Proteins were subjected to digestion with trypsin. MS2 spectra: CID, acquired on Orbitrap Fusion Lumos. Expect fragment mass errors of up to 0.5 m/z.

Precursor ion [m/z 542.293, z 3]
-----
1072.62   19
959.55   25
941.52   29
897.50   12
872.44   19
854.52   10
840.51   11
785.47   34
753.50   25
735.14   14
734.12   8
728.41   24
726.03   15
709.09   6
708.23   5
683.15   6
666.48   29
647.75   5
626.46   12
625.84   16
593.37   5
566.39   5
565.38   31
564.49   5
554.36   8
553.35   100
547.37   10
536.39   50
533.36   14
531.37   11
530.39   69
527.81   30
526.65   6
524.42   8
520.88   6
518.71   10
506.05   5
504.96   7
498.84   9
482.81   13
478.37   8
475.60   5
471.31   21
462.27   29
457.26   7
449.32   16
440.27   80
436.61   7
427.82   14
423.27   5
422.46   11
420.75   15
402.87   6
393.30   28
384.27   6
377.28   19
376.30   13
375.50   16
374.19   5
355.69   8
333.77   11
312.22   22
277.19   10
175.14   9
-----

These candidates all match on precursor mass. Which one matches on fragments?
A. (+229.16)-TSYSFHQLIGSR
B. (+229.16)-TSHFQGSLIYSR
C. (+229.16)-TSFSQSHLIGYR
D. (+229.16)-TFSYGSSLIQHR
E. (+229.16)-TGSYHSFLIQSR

D = (+229.16)-TFSYGSSLIQHR.

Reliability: near certain, 99%
Peak annotations: 175.14 y1, 312.22 y2, 440.27 y3, 553.35 y4, 277.19 y4++, 666.48 y5, 333.77 y5++, 753.50 y6, 377.28 y6++, 840.51 y7, 420.75 y7++, 897.50 y8, 449.32 y8++, 647.75 y11++, 478.37 b2, 565.38 b3, 728.41 b4, 785.47 b5, 872.44 b6, 959.55 b7, 1072.62 b8, 593.37 b9++, 726.03 b11++, 547.37 b3-H2O, 854.52 b6-H2O, 427.82 b6-H2O++, 941.52 b7-H2O, 471.31 b7-H2O++, 527.81 b8-H2O++, 554.36 y4 iso1, 566.39 b3 iso1